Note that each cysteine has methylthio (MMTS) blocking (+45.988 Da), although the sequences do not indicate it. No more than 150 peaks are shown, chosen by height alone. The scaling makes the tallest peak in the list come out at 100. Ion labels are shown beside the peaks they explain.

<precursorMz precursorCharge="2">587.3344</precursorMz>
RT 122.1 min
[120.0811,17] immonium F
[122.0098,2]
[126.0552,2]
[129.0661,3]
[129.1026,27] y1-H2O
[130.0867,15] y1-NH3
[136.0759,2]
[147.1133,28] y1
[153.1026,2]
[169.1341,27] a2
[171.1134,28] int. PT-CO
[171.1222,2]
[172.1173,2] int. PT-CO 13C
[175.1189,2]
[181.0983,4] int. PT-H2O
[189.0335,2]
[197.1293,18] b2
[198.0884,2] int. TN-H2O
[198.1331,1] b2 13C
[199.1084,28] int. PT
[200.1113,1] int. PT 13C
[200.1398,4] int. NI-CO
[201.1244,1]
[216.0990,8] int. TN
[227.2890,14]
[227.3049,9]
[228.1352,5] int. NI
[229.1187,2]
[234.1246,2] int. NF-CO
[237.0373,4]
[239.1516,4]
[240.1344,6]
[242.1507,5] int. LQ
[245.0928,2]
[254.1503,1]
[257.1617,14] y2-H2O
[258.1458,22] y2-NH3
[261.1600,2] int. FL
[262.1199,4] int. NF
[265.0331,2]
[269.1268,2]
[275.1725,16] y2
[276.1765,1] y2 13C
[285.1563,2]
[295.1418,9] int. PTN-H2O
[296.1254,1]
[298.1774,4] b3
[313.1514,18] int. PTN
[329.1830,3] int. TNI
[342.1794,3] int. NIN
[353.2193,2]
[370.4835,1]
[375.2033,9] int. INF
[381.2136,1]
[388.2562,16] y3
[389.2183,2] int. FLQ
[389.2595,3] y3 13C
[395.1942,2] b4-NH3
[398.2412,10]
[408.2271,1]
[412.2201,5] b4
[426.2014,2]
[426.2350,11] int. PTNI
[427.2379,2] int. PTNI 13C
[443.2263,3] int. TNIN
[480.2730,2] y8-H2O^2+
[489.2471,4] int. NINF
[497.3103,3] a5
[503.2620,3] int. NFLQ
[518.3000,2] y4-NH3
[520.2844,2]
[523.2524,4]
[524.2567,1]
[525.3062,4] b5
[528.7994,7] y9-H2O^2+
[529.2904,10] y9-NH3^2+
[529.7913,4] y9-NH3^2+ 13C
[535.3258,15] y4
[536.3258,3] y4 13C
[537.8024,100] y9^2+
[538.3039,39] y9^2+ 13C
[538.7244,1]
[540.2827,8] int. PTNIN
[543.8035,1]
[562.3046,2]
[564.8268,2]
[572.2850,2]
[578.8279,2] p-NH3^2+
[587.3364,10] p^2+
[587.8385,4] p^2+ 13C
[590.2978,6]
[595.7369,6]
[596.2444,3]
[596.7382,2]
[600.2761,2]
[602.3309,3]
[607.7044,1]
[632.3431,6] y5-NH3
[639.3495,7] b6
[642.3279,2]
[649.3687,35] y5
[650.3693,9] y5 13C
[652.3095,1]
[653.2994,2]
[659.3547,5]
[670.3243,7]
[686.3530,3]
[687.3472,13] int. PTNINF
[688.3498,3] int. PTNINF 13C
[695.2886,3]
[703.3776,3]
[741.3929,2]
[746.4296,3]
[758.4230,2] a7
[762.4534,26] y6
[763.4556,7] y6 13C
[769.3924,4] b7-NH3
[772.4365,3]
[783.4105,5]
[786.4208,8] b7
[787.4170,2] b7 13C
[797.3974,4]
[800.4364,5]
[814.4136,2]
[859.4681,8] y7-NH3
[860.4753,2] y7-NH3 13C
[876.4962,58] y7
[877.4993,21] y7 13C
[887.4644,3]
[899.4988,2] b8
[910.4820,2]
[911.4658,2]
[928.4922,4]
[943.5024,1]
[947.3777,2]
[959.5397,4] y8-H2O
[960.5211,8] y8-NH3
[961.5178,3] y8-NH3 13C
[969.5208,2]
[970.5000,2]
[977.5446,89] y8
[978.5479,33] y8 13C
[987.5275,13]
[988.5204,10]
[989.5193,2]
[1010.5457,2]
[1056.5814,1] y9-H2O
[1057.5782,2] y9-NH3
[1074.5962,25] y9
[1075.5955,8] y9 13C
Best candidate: VPTNINFLQK
Confidence: 99%
Runners-up: none found
Modified residues: none
Elemental formula: C54H88N14O15
Calculated mass: 1172.6554 Da
Explained intensity: 82%
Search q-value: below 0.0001
Precursor neutral mass: 1172.654 Da
Peptide ends: one end was not made by the enzyme
Order taken from the database: none

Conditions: The origin of the sample is Arabidopsis thaliana. Conditions of this sample: strain: Col-0; material: seedlings, 7-day-old; extract: streptavidin pull-down of biotinylated proteins, on-bead trypsin digest. Proteolysis: trypsin. Fragmentation: HCD; instrument: Orbitrap Exploris 480.